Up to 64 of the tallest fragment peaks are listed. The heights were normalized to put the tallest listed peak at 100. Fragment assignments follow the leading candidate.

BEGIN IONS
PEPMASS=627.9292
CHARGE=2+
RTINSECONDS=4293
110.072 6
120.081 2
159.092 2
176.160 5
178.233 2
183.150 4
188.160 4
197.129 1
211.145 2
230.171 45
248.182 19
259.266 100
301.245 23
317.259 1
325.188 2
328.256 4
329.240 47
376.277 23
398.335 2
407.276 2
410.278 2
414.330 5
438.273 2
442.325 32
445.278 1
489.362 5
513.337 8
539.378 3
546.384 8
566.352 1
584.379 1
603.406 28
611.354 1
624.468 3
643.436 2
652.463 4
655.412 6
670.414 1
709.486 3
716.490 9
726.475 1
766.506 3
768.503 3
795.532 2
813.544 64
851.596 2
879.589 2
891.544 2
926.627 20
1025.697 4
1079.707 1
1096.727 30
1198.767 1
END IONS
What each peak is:
376.277: y1
489.362: y2
546.384: y3
603.406: y4
716.490: y5
813.544: y6
407.276: y6^2
926.627: y7
329.240: b1
442.325: b2
539.378: b3
652.463: b4
709.486: b5
766.506: b6
879.589: b7
301.245: a1
414.330: a2
624.468: a4
851.596: a7
183.150: int LP-28
211.145: int LP
325.188: int PIGG
438.273: int PIGGL
230.171: cleaved tag
Proposed sequence: (+229.16)-VLPIGGLK(+229.16) 99%
Molecular formula: C54[13C]8H109N11[15N]2O13
Calculated mass: 1253.8477 Da
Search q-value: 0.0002
Observed mass: 1253.844 Da
Order taken from the database: none

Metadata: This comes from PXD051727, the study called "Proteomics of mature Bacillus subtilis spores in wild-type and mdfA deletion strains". The sample is from Bacillus subtilis PY79. Recorded for this sample: strain: PY79; material: mature spores; extract: high pH reversed-phase peptide fraction; fraction: 8. Proteins were proteolysed with trypsin. The instrument was Orbitrap Fusion.